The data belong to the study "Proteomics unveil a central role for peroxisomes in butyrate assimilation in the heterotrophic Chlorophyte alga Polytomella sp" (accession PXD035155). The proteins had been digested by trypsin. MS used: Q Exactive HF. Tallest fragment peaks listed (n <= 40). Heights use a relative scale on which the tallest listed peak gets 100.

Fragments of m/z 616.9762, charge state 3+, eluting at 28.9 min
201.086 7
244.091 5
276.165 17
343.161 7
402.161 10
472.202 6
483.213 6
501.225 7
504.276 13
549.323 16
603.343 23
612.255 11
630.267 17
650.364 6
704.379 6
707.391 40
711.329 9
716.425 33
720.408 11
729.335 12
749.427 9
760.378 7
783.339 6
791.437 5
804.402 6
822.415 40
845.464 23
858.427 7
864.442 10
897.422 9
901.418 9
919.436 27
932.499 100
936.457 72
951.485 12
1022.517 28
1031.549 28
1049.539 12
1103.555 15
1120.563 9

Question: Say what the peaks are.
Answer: y5 at 549.323; y6 +T at 650.364; y7 +G at 707.391; y8 +D at 822.415; y9 +N at 936.457; y10 +L at 1049.539; y11 +A at 1120.563; b4 at 402.161; b5 +V at 501.225; b6 +E at 630.267; b7 +V at 729.335; y8-H2O at 804.402; y9-NH3 at 919.436; y11-NH3 at 1103.555; b5-H2O at 483.213; b6-H2O at 612.255; b7-H2O at 711.329; b8-NH3 at 783.339; int(NE) at 244.091; int(NEV) at 343.161; int(NEVE) at 472.202

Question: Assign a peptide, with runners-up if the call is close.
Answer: SANEVEVALNDGTSTTLK [99%]